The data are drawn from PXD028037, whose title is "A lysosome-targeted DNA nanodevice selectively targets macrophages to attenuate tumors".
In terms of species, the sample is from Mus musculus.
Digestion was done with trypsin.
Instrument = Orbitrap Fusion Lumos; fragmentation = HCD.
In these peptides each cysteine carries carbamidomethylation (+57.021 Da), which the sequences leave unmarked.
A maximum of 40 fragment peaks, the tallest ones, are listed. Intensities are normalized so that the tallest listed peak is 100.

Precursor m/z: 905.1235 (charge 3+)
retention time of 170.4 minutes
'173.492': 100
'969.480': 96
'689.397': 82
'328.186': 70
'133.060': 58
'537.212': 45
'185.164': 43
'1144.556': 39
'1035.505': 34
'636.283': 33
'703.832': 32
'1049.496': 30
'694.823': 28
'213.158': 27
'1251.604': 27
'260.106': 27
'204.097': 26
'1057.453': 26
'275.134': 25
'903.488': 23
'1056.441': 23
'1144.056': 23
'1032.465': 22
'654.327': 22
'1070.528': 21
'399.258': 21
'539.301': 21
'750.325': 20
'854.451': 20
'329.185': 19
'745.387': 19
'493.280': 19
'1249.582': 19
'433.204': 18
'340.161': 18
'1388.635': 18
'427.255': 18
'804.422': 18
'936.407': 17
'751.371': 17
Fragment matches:
185.16: a2
213.16: b2
328.19: b3
329.19: y3-NH3
399.26: a4
427.26: b4
433.20: internal DVFA
493.28: y4
689.40: y6
804.42: y7
903.49: y8
969.48: y19++
1070.53: y21++
1144.06: y22++
1144.56: y22++ isotope
Sequences that fit:
- VIDVFAMPQSGTGVSVEAVDPVFQAK + a sodium ion in place of a proton (+21.982 Da) (site open) (prob. 40%)
Observed mass: 2712.349 Da